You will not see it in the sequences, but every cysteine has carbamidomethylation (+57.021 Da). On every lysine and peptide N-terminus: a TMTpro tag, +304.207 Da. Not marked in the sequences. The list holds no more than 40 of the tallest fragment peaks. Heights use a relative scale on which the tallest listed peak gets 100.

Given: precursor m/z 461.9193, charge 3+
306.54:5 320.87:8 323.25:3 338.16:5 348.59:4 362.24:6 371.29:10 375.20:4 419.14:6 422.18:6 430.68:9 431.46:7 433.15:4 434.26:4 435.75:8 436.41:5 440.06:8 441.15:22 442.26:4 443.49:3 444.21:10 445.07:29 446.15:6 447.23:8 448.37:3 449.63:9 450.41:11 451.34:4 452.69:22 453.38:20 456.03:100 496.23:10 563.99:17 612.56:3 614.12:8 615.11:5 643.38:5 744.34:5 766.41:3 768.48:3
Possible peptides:
* TPHTFPHSR	0.85
* none of these	0.15
Mods: only the fixed ones | Molecular formula: C56[13C]7H95N17[15N]2O16 | Intensity explained: 46% | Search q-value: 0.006 | Protein match: Pericentriolar material 1 protein (PCM1, Q15154) | Residues the ladder does not order: T1-P2, P6-R9
Peak identities:
306.54 5 unassigned
320.87 8 unassigned
323.25 3 unassigned
338.16 5 unassigned
348.59 4 unassigned
362.24 6 unassigned
371.29 10 b4++
375.20 4 unassigned
419.14 6 unassigned
422.18 6 unassigned
430.68 9 unassigned
431.46 7 unassigned
433.15 4 unassigned
434.26 4 unassigned
435.75 8 b5-H2O++
436.41 5 unassigned
440.06 8 unassigned
441.15 22 y7++
442.26 4 unassigned
443.49 3 unassigned
444.21 10 unassigned
445.07 29 b5++
446.15 6 unassigned
447.23 8 unassigned
448.37 3 unassigned
449.63 9 unassigned
450.41 11 unassigned
451.34 4 unassigned
452.69 22 unassigned
453.38 20 unassigned
456.03 100 precursor-H2O+++
496.23 10 y4
563.99 17 unassigned
612.56 3 unassigned
614.12 8 unassigned
615.11 5 unassigned
643.38 5 y5
744.34 5 y6
766.41 3 unassigned
768.48 3 unassigned

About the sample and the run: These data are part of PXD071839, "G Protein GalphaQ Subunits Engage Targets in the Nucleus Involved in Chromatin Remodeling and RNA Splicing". The sample is from Homo sapiens. Sample details: strain: HEK293A; material: cells; extract: streptavidin pulldown of biotinylated proteins; multiplexed conditions: Galphaq(Q209L)-TurboID, Galphaq(wild type)-TurboID, TurboID-CaaX control. The protein sample was treated with trypsin for digestion. Mass spectrometer: Orbitrap Fusion. Fragmentation method: CID. Fragment masses are of low resolution, good to about 0.5 m/z.